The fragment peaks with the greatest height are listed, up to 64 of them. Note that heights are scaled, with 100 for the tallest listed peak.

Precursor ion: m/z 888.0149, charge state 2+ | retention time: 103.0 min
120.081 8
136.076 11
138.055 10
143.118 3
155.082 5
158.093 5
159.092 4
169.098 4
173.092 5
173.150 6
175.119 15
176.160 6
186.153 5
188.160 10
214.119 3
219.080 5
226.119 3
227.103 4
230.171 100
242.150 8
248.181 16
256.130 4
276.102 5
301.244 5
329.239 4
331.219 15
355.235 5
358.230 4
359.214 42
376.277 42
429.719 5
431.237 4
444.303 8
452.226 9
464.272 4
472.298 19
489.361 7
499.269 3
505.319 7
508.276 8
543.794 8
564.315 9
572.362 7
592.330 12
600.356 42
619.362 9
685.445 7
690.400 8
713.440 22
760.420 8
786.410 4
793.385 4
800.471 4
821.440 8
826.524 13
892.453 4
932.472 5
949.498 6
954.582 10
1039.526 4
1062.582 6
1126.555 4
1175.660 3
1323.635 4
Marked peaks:
376.277	y1 +K(tmt)
505.319	y2 +E
619.362	y3 +N
690.400	y4 +A
821.440	y5 +M
949.498	y6 +Q
1062.582	y7 +L
1175.660	y8 +L
359.214	b1 +(tmt)-E
472.298	b2 +I
600.356	b3 +Q
713.440	b4 +L
826.524	b5 +L
954.582	b6 +Q
932.472	y6-NH3
331.219	a1
444.303	a2
572.362	a3
685.445	a4
242.150	internal-IQ
355.235	internal-IQL
230.171	whole tag
Peptide call: (tmt)-EIQLLQMANEK(tmt), very high, 99%
Modified residues: a TMT 6/10/11-plex tag on the N-terminus and a TMT 6/10/11-plex tag on K11
Precursor mass error: +5.0 ppm
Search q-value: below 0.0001
Protein match: TBC1 domain family member 24 (Tbc1d24, Q3UUG6)
Taxon: Mus musculus
Precursor neutral mass: 1774.015 Da
Order not shown by the fragments: none

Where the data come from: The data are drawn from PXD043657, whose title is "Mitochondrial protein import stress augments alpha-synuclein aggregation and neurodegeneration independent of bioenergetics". Sampled organism(s): Mus musculus. Sample details: material: spinal cord, Triton X-100 insoluble fraction; extract: 0.5% Triton X-100 insoluble fraction. Cleaved with trypsin. Measured on Orbitrap Fusion Lumos.